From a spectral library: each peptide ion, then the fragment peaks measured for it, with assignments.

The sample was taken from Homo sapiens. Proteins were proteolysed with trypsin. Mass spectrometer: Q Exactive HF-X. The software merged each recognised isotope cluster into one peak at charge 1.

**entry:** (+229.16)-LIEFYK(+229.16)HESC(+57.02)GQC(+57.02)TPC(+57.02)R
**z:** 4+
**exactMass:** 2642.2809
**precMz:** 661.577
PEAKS
mz 101.071 abund 5 (immonium Q), mz 102.055 abund 12 (immonium E), mz 110.071 abund 50 (immonium H), mz 120.081 abund 14 (immonium F), mz 133.043 abund 9 (immonium C(cam)), mz 136.076 abund 41 (immonium Y), mz 175.119 abund 19 (y_1), mz 201.087 abund 14
mz 203.103 abund 4, mz 230.170 abund 54 (intact tag), mz 248.181 abund 5, mz 258.091 abund 5 (PC(+57.02) internal), mz 267.109 abund 6 (HE internal), mz 272.124 abund 4, mz 315.259 abund 5 (a_1), mz 318.123 abund 5 (y_2-NH3)
mz 330.270 abund 4, mz 335.148 abund 4 (y_2), mz 343.254 abund 14 (b_1), mz 376.276 abund 21, mz 415.176 abund 17 (y_3-NH3), mz 432.202 abund 30 (y_3), mz 456.338 abund 12 (b_2), mz 477.324 abund 24
mz 533.250 abund 11 (y_4), mz 585.381 abund 24 (b_3), mz 588.356 abund 5, mz 605.382 abund 16, mz 632.345 abund 9, mz 693.280 abund 23 (y_5), mz 703.383 abund 13, mz 732.450 abund 15 (b_4)
mz 768.447 abund 15, mz 821.339 abund 5 (y_6), mz 832.425 abund 21, mz 878.361 abund 15 (y_7), mz 895.513 abund 5 (b_5), mz 903.463 abund 15 (b_11-NH3++), mz 912.541 abund 5, mz 1032.505 abund 15
mz 1038.390 abund 10 (y_8), mz 1103.542 abund 17, mz 1125.423 abund 17 (y_9), mz 1224.776 abund 24 (a_6), mz 1252.771 abund 100 (b_6), mz 1254.464 abund 6 (y_10), mz 1258.777 abund 5, mz 1361.835 abund 29 (a_7)
mz 1389.830 abund 34 (b_7), mz 1490.876 abund 12 (a_8), mz 1518.873 abund 27 (b_8), mz 1577.915 abund 4 (a_9), mz 1587.894 abund 9 (b_9-H2O), mz 1605.904 abund 18 (b_9), mz 1656.913 abund 4, mz 1719.932 abund 5
mz 1737.939 abund 8 (a_10), mz 1765.933 abund 5 (b_10), mz 1822.957 abund 12 (b_11), mz 1839.983 abund 13, mz 1923.022 abund 4 (a_12), mz 1951.015 abund 10 (b_12), mz 1984.089 abund 4, mz 2626.271 abund 5
//
Reliability: secure

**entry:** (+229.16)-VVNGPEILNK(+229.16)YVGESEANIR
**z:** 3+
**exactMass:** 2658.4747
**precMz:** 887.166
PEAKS
mz 110.071 abund 8, mz 120.081 abund 3, mz 136.076 abund 3 (immonium Y), mz 158.092 abund 2 (y_1-NH3), mz 173.150 abund 3, mz 175.119 abund 12 (y_1), mz 176.160 abund 2, mz 188.160 abund 2
mz 227.102 abund 2, mz 230.170 abund 41 (intact tag), mz 248.181 abund 3, mz 255.145 abund 2, mz 288.203 abund 2 (y_2), mz 301.244 abund 9 (a_1), mz 329.239 abund 15 (b_1), mz 343.254 abund 3
mz 376.276 abund 7, mz 400.275 abund 2, mz 428.308 abund 7 (b_2), mz 473.283 abund 5 (y_4), mz 473.327 abund 3, mz 489.359 abund 2, mz 542.350 abund 5 (b_3), mz 599.371 abund 3 (b_4)
mz 677.440 abund 3, mz 689.358 abund 3 (y_6), mz 747.973 abund 2, mz 825.467 abund 6 (b_6), mz 867.488 abund 2, mz 875.423 abund 8 (y_8), mz 881.822 abund 2, mz 897.418 abund 3
mz 897.991 abund 2, mz 938.551 abund 2 (b_7), mz 962.560 abund 2, mz 974.491 abund 3 (y_9), mz 1044.485 abund 2, mz 1137.553 abund 4 (y_10), mz 1216.159 abund 2, mz 1243.684 abund 3
mz 1485.761 abund 2, mz 1494.806 abund 2 (y_11), mz 1522.935 abund 4 (b_10), mz 1608.847 abund 6 (y_12), mz 1617.942 abund 3, mz 1658.001 abund 2 (a_11), mz 1686.000 abund 6 (b_11), mz 1721.933 abund 4 (y_13)
mz 1757.070 abund 2 (a_12), mz 1785.071 abund 3 (b_12), mz 1792.974 abund 2, mz 1819.975 abund 3, mz 1971.125 abund 3 (b_14), mz 2061.116 abund 3 (y_16), mz 2118.138 abund 6 (y_17), mz 2186.197 abund 3
mz 2232.184 abund 6 (y_18), mz 2258.230 abund 4 (b_17), mz 2330.250 abund 6, mz 2371.282 abund 3, mz 2484.331 abund 7, mz 2501.351 abund 41, mz 2641.462 abund 5, mz 2658.474 abund 100
//
Reliability: secure

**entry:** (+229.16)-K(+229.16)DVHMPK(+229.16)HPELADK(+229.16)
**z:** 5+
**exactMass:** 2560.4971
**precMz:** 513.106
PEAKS
mz 101.071 abund 11, mz 110.071 abund 91 (immonium H), mz 112.050 abund 22, mz 120.081 abund 36, mz 136.062 abund 38, mz 136.076 abund 12, mz 152.057 abund 12, mz 175.119 abund 11
mz 199.108 abund 16, mz 201.124 abund 6, mz 213.164 abund 90, mz 227.103 abund 25, mz 227.165 abund 8, mz 230.170 abund 50 (intact tag), mz 312.049 abund 7, mz 343.255 abund 7
mz 376.275 abund 57 (y_1), mz 385.203 abund 19, mz 386.259 abund 10, mz 399.199 abund 17, mz 401.266 abund 7 (b_3++), mz 406.301 abund 9, mz 406.318 abund 7, mz 409.004 abund 15
mz 451.262 abund 15 (y_6++), mz 463.721 abund 21, mz 472.297 abund 8, mz 480.312 abund 17, mz 486.953 abund 10, mz 489.325 abund 10, mz 491.302 abund 23 (y_2), mz 499.318 abund 11
mz 523.318 abund 9, mz 546.345 abund 18, mz 562.339 abund 28 (y_3), mz 564.383 abund 7, mz 600.354 abund 8, mz 601.849 abund 7, mz 610.343 abund 16, mz 631.346 abund 7
mz 660.332 abund 9, mz 675.422 abund 31 (y_4), mz 687.388 abund 9, mz 702.454 abund 36 (b_2), mz 704.414 abund 7, mz 711.907 abund 5, mz 723.426 abund 5, mz 781.346 abund 12
mz 815.445 abund 12, mz 895.488 abund 10, mz 938.583 abund 35 (b_4), mz 1069.623 abund 19 (b_5), mz 1323.739 abund 20, mz 1439.829 abund 19, mz 1461.075 abund 5, mz 1523.935 abund 32 (b_7)
mz 1536.914 abund 34, mz 1537.811 abund 17, mz 1537.996 abund 40, mz 1632.998 abund 43 (a_8), mz 1660.994 abund 100 (b_8), mz 1859.095 abund 26, mz 1888.089 abund 25, mz 1892.077 abund 5
//
Reliability: secure

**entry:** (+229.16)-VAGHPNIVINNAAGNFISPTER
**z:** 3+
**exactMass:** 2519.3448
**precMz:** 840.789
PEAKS
mz 110.071 abund 3 (immonium H), mz 167.081 abund 2, mz 175.119 abund 9 (y_1), mz 184.108 abund 4 (PN-CO internal), mz 212.103 abund 19 (PN internal), mz 228.134 abund 2 (NI internal), mz 229.093 abund 2 (NN internal), mz 230.170 abund 5 (intact tag)
mz 280.166 abund 2, mz 297.192 abund 5, mz 300.130 abund 2 (NNA internal), mz 301.243 abund 2 (a_1), mz 325.187 abund 13 (PNI internal), mz 329.238 abund 4 (b_1), mz 396.260 abund 2, mz 400.275 abund 3 (b_2)
mz 402.727 abund 2, mz 417.302 abund 1, mz 424.255 abund 4 (PNIV internal), mz 437.260 abund 4, mz 457.297 abund 13 (b_3), mz 485.235 abund 5 (y_4-NH3), mz 502.261 abund 8 (y_4), mz 550.366 abund 2
mz 565.847 abund 4 (b_9++), mz 566.361 abund 21 (a_4), mz 572.266 abund 2 (y_5-NH3), mz 589.293 abund 10 (y_5), mz 594.356 abund 55 (b_4), mz 691.407 abund 3 (b_5), mz 702.377 abund 5 (y_6), mz 734.450 abund 1
mz 760.430 abund 5, mz 777.456 abund 20 (a_6), mz 805.451 abund 100 (b_6), mz 849.446 abund 4 (y_7), mz 890.540 abund 49 (a_7), mz 918.535 abund 62 (b_7), mz 963.489 abund 3 (y_8), mz 972.580 abund 4
mz 989.608 abund 10 (a_8), mz 1000.576 abund 2 (b_8-NH3), mz 1017.603 abund 34 (b_8), mz 1020.510 abund 13 (y_9), mz 1091.547 abund 16 (y_10), mz 1102.691 abund 1 (a_9), mz 1130.688 abund 2 (b_9), mz 1162.584 abund 8 (y_11)
mz 1244.730 abund 5 (b_10), mz 1259.600 abund 2 (y_12-NH3), mz 1276.625 abund 7 (y_12), mz 1341.748 abund 1 (b_11-NH3), mz 1358.772 abund 4 (b_11), mz 1373.642 abund 4 (y_13-NH3), mz 1390.669 abund 14 (y_13), mz 1401.636 abund 2
mz 1412.784 abund 1 (b_12-NH3), mz 1429.810 abund 4 (b_12), mz 1486.725 abund 3 (y_14-NH3), mz 1503.752 abund 11 (y_14), mz 1514.722 abund 2, mz 1585.798 abund 2 (y_15-NH3), mz 1602.819 abund 5 (y_15), mz 1680.966 abund 3
//
Reliability: secure

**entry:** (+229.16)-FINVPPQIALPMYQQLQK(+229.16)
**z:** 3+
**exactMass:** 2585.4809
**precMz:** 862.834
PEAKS
mz 101.071 abund 5 (immonium Q), mz 102.055 abund 2, mz 104.053 abund 2 (immonium M), mz 110.071 abund 6, mz 112.050 abund 2, mz 120.081 abund 6 (immonium F), mz 136.062 abund 5, mz 136.076 abund 8 (immonium Y)
mz 152.057 abund 5, mz 153.102 abund 4, mz 169.133 abund 2 (VP-CO internal), mz 175.119 abund 4, mz 183.149 abund 2 (LP-CO internal), mz 195.113 abund 3 (PP internal), mz 197.128 abund 3 (VP internal), mz 201.106 abund 8 (PM-CO internal)
mz 201.123 abund 2, mz 211.144 abund 3 (LP internal), mz 212.139 abund 11, mz 226.119 abund 6 (PQ internal), mz 227.103 abund 4, mz 229.101 abund 10 (PM internal), mz 230.170 abund 22 (intact tag), mz 248.181 abund 3
mz 292.129 abund 5 (YQ internal), mz 295.176 abund 4, mz 305.098 abund 2, mz 323.171 abund 32 (PPQ internal), mz 339.203 abund 2 (PQI internal), mz 376.276 abund 27 (y_1), mz 377.239 abund 4 (b_1), mz 392.163 abund 4 (PMY internal)
mz 408.261 abund 6, mz 410.239 abund 2 (PQIA internal), mz 436.255 abund 12 (PPQI internal), mz 473.328 abund 7, mz 479.297 abund 2, mz 487.309 abund 3 (y_2-NH3), mz 490.322 abund 5 (b_2), mz 504.335 abund 21 (y_2)
mz 507.292 abund 11 (PPQIA internal), mz 520.222 abund 4 (PMYQ internal), mz 537.249 abund 2, mz 542.304 abund 2, mz 604.366 abund 39 (b_3), mz 617.418 abund 15 (y_3), mz 620.375 abund 3 (PPQIAL internal), mz 645.357 abund 5
mz 648.280 abund 3 (PMYQQ internal), mz 675.439 abund 15 (a_4), mz 703.434 abund 100 (b_4), mz 728.453 abund 2 (y_4-NH3), mz 745.477 abund 11 (y_4), mz 800.487 abund 9 (b_5), mz 856.510 abund 2 (y_5-NH3), mz 873.537 abund 6 (y_5)
mz 1025.600 abund 22 (b_7), mz 1036.599 abund 6 (y_6), mz 1138.685 abund 9 (b_8), mz 1167.636 abund 3 (y_7), mz 1209.721 abund 4 (b_9), mz 1247.666 abund 2 (y_8-NH3), mz 1264.692 abund 38 (y_8), mz 1322.800 abund 3 (b_10)
//
Reliability: secure